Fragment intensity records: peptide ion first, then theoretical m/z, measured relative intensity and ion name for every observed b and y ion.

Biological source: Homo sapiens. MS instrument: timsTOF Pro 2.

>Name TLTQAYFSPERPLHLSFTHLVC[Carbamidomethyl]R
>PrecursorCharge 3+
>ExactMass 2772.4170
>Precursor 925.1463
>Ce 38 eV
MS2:
316.187 <37.1> <b3>
444.245 <10.3> <b4>
515.282 <30.9> <b5>
635.330 <10.3> <y10++>
678.346 <40.2> <b6>
684.361 <58.7> <y5>
818.449 <29.9> <y13++>
825.414 <47.4> <b7>
912.446 <21.7> <b8>
931.496 <46.4> <y15++>
932.477 <23.7> <y7>
975.012 <48.5> <y16++>
1019.509 <27.8> <y8>
1048.547 <100.0> <y17++>
1130.078 <25.8> <y18++>
1132.593 <24.7> <y9>
1165.597 <46.4> <y19++>
1170.610 <76.3> <b20++>
1229.626 <46.4> <y20++>
1280.150 <25.8> <y21++>

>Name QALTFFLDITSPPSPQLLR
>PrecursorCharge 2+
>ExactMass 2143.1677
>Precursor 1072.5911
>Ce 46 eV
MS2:
313.187 <30.7> <b3>
401.287 <32.7> <y3>
414.235 <32.0> <b4>
561.303 <13.7> <b5>
626.398 <6.5> <y5>
708.372 <34.0> <b6>
713.430 <33.3> <y6>
810.483 <31.4> <y7>
821.456 <33.3> <b7>
907.536 <100.0> <y8>
936.483 <6.5> <b8>
994.568 <29.4> <y9>
1049.567 <26.8> <b9>
1095.616 <74.5> <y10>
1150.614 <16.3> <b10>
1208.700 <16.3> <y11>
1237.646 <24.2> <b11>
1323.727 <27.4> <y12>
1334.699 <14.4> <b12>
1436.811 <26.8> <y13>
1518.784 <6.5> <b14>
1583.879 <34.0> <y14>

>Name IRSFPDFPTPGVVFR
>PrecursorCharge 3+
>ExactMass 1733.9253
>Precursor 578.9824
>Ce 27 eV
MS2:
322.187 <43.6> <y2>
337.703 <55.5> <y6++>
388.227 <100.0> <y7++>
421.256 <9.9> <y3>
432.224 <33.7> <b7++>
480.751 <20.8> <b8++>
504.293 <41.6> <b4>
531.274 <62.4> <b9++>
577.346 <49.5> <y5>
674.398 <94.0> <y6>
716.373 <22.8> <b6>
775.446 <20.8> <y7>
863.441 <52.5> <b7>
872.499 <35.6> <y8>
1061.542 <25.7> <b9>

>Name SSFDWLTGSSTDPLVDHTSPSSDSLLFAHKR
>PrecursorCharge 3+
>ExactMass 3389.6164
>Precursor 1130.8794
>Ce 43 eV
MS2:
437.167 <14.1> <b4>
440.273 <14.1> <y3>
486.293 <56.3> <y8++>
623.246 <16.9> <b5>
722.881 <81.7> <y13++>
736.330 <14.1> <b6>
837.378 <21.1> <b7>
894.399 <31.0> <b8>
971.578 <40.8> <y8>
1054.050 <83.1> <y19++>
1086.605 <66.2> <y9>
1111.564 <67.6> <y20++>
1162.088 <78.9> <y21++>
1277.630 <66.2> <y24++>
1284.538 <18.3> <b12>
1328.154 <100.0> <y25++>

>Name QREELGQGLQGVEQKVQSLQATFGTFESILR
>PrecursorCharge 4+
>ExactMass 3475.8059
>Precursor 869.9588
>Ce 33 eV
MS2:
288.203 <33.3> <y2>
382.719 <44.1> <y6++>
401.287 <51.6> <y3>
414.210 <11.8> <b3>
421.212 <24.7> <b7++>
433.243 <66.7> <y7++>
449.723 <49.5> <b8++>
461.753 <26.9> <y8++>
488.319 <47.3> <y4>
506.265 <39.8> <b9++>
535.287 <89.3> <y9++>
543.252 <55.9> <b4>
570.294 <59.1> <b10++>
585.811 <11.8> <y10++>
598.805 <78.5> <b11++>
617.362 <28.0> <y5>
621.330 <59.1> <y11++>
648.339 <32.3> <b12++>
656.336 <60.2> <b5>
712.860 <22.6> <b13++>
713.358 <55.9> <b6>
764.430 <66.7> <y6>
841.416 <48.4> <b7>
865.478 <46.2> <y7>
890.471 <32.3> <b16++>
898.438 <14.0> <b8>
898.981 <51.6> <y16++>
922.499 <87.1> <y8>
954.500 <100.0> <b17++>
998.016 <70.9> <b18++>
1011.522 <11.8> <b9>
1027.057 <11.8> <y18++>
1054.558 <22.6> <b19++>
1069.568 <21.5> <y9>
1091.579 <45.2> <y19++>
1118.588 <21.5> <b20++>
1139.580 <11.8> <b10>
1141.113 <30.1> <y20++>
1154.106 <47.3> <b21++>
1170.615 <51.6> <y10>
1196.602 <31.2> <b11>
1204.630 <58.1> <b22++>
1241.652 <46.2> <y11>
1295.670 <22.6> <b12>
1306.675 <57.0> <b24++>
1357.199 <43.0> <b25++>

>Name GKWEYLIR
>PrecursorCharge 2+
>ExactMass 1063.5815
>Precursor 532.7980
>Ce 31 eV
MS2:
288.203 <97.1> <y2>
372.203 <32.3> <b3>
401.287 <54.4> <y3>
564.350 <69.1> <y4>
693.393 <91.2> <y5>
879.472 <100.0> <y6>

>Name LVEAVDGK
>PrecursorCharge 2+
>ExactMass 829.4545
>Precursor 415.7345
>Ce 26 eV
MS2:
319.161 <89.6> <y3>
418.230 <68.9> <y4>
489.267 <77.6> <y5>
618.309 <100.0> <y6>
717.378 <72.4> <y7>